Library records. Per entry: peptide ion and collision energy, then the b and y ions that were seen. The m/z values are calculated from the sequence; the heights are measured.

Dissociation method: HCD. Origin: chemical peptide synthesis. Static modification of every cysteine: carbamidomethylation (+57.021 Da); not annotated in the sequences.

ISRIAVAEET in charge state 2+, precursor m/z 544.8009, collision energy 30
120.066 50 y1
201.123 3 b2
249.108 17 y2
320.711 2 b6++
356.229 5 b7++
357.224 9 b3
378.151 4 y3
420.751 10 b8++
449.188 3 y4
470.309 4 b4
485.272 5 b9++
488.259 4 y9++
541.346 20 b5
548.256 1 y5
640.414 58 b6
711.451 57 b7
840.494 100 b8
888.479 2 y8
969.536 36 b9
975.511 3 y9

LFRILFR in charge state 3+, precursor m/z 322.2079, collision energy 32
175.119 62 y1
322.187 55 y2
352.732 15 y5++
417.261 13 b3
426.266 100 y6++
435.271 25 y3
530.345 21 b4
548.355 51 y4

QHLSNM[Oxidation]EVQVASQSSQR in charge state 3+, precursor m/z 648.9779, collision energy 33
175.119 9 y1
266.125 6 b2
303.178 3 y2
364.163 12 b6++
379.209 4 b3
390.210 7 y3
428.685 27 b7++
466.241 3 b4
477.242 26 y4
478.219 13 b8++
542.248 9 b9++
580.284 9 b5
591.782 3 b10++
605.300 16 y5
692.332 67 y6
727.319 12 b6
763.369 100 y7
856.362 31 b7
862.438 52 y8
955.430 18 b8
990.496 54 y9
1083.489 10 b9
1089.565 3 y10

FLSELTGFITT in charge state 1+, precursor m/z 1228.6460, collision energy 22
477.234 3 b4
538.287 1 y5
590.318 7 b5
639.335 17 y6
691.366 16 b6
748.388 21 b7
752.419 8 y7
881.461 2 y8
895.456 84 b8
968.494 6 y9
1008.540 100 b9
1081.578 3 y10
1109.588 38 b10

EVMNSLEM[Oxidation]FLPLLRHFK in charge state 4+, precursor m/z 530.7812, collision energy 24
229.118 6 b2
294.181 2 y2
360.159 2 b3
390.910 2 y9+++
439.922 24 y10+++
455.785 80 y7++
474.202 1 b4
482.936 19 y11+++
512.327 28 y8++
520.630 9 y12+++
549.641 17 y13+++
561.234 35 b5
585.861 89 y9++
587.655 25 y14+++
631.336 31 y15+++
659.379 89 y10++
674.318 7 b6
700.425 1 y5
723.900 100 y11++
780.442 9 y12++
803.360 4 b7
823.958 13 y13++
880.979 7 y14++
910.562 9 y7
950.396 1 b8

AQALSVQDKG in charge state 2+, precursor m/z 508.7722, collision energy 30
200.103 74 b2
204.134 13 y2
271.140 39 b3
319.161 10 y3
384.224 3 b4
447.220 13 y4
471.256 3 b5
473.254 2 y9++
546.288 13 y5
633.320 39 y6
746.404 36 y7
817.441 100 y8
945.500 1 y9

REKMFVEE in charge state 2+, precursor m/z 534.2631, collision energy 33
148.060 44 y1
277.103 26 y2
286.151 7 b2
346.681 18 b5++
396.215 28 b6++
414.246 25 b3
460.737 23 b7++
545.286 43 b4
692.355 97 b5
791.423 100 b6
920.466 33 b7

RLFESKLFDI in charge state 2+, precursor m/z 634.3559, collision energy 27
247.129 12 y2
394.197 12 y3
437.761 19 b7++
511.295 50 b8++
546.303 19 b4
568.809 100 b9++
633.336 12 b5
761.430 31 b6
874.515 44 b7
1021.583 12 b8

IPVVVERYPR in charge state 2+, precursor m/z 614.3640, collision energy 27
175.119 22 y1
211.144 15 b2
272.172 15 y2
310.213 11 b3
409.281 5 b4
435.235 9 y3
508.349 5 b5
509.296 7 y8++
557.822 100 y9++
591.336 60 y4
637.392 29 b6
793.493 7 b7
819.447 8 y6
918.516 6 y7
956.556 8 b8
1053.609 7 b9

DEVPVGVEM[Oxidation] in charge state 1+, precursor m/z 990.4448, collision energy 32
166.053 26 y1
245.077 39 b2
295.096 44 y2
344.145 17 b3
394.164 8 y3
441.198 12 b4
451.186 26 y4
550.254 8 y5
597.288 18 b6
647.307 100 y6
696.356 5 b7
746.375 4 y7

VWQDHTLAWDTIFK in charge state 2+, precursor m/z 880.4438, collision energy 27
147.113 2 y1
286.155 3 b2
294.181 7 y2
508.313 4 y4
616.327 1 y10++
623.340 2 y5
666.299 2 b5
677.315 2 b11++
737.870 5 y12++
767.347 2 b6
809.419 2 y6
830.910 5 y13++
880.431 100 b7
951.468 3 b8
993.540 2 y8
1094.588 4 y9
1137.548 2 b9
1231.647 2 y10
1252.575 3 b10
1346.674 3 y11
1353.622 1 b11
1466.706 2 b12
1474.733 2 y12

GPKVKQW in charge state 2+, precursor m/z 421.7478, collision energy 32
155.081 53 b2
205.097 54 y1
255.674 6 b5++
283.176 42 b3
319.703 28 b6++
333.156 19 y2
382.245 100 b4
393.237 24 y6++
461.251 28 y3
510.340 21 b5
560.319 21 y4
638.398 23 b6
688.414 43 y5